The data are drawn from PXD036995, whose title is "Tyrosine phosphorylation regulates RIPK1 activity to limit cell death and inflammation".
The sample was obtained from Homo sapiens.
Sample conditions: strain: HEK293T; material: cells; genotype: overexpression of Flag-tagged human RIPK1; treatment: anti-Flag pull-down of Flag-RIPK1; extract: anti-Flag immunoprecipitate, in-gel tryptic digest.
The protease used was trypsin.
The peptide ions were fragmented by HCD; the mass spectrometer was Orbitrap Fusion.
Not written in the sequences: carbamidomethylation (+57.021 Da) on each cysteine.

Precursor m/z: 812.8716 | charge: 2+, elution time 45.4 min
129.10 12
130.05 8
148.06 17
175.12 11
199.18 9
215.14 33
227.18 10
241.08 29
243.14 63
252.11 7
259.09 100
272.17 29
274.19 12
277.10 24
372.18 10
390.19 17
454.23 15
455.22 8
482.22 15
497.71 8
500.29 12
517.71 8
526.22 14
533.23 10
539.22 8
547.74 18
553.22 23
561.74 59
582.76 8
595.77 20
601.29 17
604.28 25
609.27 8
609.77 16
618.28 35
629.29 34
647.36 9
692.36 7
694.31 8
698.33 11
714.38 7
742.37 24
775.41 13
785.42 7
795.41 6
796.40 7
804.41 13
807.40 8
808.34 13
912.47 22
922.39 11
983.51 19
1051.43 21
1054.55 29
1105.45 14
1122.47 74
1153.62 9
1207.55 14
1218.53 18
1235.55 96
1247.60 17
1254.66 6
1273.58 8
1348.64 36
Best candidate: GPNCIEHNEALLEE (confidence 0.98)
PTMs: only the fixed ones; Molecular formula: C67H105N19O26S; Calculated mass: 1623.7199 Da; Precursor mass error: +5.4 ppm; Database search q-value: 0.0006; Protein's organism: Homo sapiens; Order not fixed by the main ion series: G1-H7
Peak labels:
| m/z | ion |
|---|---|
| 259.09 | y2-H2O |
| 1235.55 | b11 |
| 1122.47 | b10 |
| 243.14 | int. IE |
| 561.74 | b10 2+ |
| 1348.64 | b12 |
| 618.28 | b11 2+ |
| 215.14 | int. IE-CO |
| 277.10 | y2 |
| 553.22 | b10-NH3 2+ |
| 1051.43 | b9 |
| 1218.53 | b11-NH3 |
| 148.06 | y1 |
| 390.19 | y3 |
| 609.77 | b11-NH3 2+ |
| 1207.55 | a11 |
| 1105.45 | b10-NH3 |
| 526.22 | b9 2+ |
| 808.34 | b7 |
| 922.39 | b8 |
| 227.18 | int. LL |
| 372.18 | y3-H2O |
| 199.18 | int. LL-CO |
| 609.27 | b11-H2O 2+ |
| 517.71 | b9-NH3 2+ |
| 130.05 | y1-H2O |
| 252.11 | int. HN |